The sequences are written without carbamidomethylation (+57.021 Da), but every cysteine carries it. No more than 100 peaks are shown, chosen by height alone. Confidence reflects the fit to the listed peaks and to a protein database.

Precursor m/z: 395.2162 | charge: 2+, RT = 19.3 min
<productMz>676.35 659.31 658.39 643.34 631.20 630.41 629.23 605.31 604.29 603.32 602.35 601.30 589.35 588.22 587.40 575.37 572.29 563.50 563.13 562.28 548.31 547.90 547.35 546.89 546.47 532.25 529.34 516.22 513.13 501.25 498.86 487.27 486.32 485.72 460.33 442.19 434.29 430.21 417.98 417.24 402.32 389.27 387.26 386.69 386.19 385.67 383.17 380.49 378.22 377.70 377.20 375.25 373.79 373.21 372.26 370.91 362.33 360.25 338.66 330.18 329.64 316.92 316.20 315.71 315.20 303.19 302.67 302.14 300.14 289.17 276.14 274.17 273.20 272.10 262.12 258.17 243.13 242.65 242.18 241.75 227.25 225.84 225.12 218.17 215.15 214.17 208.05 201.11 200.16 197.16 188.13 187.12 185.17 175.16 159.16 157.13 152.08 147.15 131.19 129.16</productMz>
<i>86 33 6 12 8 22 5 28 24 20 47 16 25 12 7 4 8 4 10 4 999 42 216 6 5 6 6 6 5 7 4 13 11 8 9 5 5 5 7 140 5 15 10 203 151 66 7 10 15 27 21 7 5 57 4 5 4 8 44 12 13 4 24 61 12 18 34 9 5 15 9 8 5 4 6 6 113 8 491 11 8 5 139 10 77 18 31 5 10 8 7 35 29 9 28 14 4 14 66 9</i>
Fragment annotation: 417.24 (y5); 548.31 (y6 +M); 676.35 (y7 +Q); 338.66 (y7++); 242.18 (b2 +LQ); 373.21 (b3 +M); 659.31 (y7-NH3); 225.12 (b2-NH3); 386.19 (precursor-H2O++)
Best match: LQMGAAAK
Reliability: very strong
Other contenders: none
Formula: C33H60N10O10S
Monoisotopic mass: 788.4215 Da
Precursor mass error: -4.6 ppm
Backbone bonds with an ion: 3 of 7
Protein's organism: Prymnesium parvum

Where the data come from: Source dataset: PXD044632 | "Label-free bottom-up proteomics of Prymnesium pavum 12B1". The sample under study is from Prymnesium parvum. Recorded for this sample: strain: 12B1; material: lyophilized cell pellet; extract: tryptic peptides (urea/SDS lysate). Digest: trypsin. Spectra were recorded on Orbitrap Fusion using CID fragmentation. MS2 resolution: low (0.5 m/z tolerance).